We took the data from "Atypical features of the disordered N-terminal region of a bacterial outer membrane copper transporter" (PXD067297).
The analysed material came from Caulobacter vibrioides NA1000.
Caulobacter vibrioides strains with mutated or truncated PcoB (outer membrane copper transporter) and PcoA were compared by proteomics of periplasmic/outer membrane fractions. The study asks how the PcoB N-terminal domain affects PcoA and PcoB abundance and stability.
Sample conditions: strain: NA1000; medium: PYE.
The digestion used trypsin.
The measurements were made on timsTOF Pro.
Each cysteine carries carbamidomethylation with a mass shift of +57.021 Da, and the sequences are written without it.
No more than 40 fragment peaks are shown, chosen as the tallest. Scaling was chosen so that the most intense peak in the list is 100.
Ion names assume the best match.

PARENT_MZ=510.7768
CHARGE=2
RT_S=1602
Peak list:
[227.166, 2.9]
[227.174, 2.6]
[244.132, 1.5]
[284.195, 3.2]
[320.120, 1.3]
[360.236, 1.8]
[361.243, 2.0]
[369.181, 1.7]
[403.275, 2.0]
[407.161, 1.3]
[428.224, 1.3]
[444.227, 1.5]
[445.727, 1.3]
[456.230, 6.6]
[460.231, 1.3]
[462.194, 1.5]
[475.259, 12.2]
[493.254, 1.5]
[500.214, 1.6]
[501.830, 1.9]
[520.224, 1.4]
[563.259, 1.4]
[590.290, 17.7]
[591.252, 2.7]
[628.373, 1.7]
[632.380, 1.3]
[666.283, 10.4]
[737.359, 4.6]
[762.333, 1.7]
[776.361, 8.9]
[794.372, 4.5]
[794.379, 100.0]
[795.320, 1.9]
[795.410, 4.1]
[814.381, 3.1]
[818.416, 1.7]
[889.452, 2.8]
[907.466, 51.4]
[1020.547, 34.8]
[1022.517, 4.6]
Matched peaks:
mz,ion
360.24,y3 +RGK
475.26,y4 +D
590.29,y5 +D
737.36,y6 +F
369.18,y6²⁺
794.38,y7 +G
907.47,y8 +L
227.17,b2 +LL
284.20,b3 +G
776.36,y7-H2O
889.45,y8-H2O
445.73,y8-NH3²⁺
1020.55,precursor
Likeliest peptide: LLGFDDRGK
How sure: firm
Chemical formula: C45H73N13O14
Calculated mass: 1019.5400 Da
Cleavages seen: 6 of 8
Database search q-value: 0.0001
Source protein: Polyribonucleotide nucleotidyltransferase (pnp, B8GWZ0)
Location: 678-686
Measured neutral mass: 1019.539 Da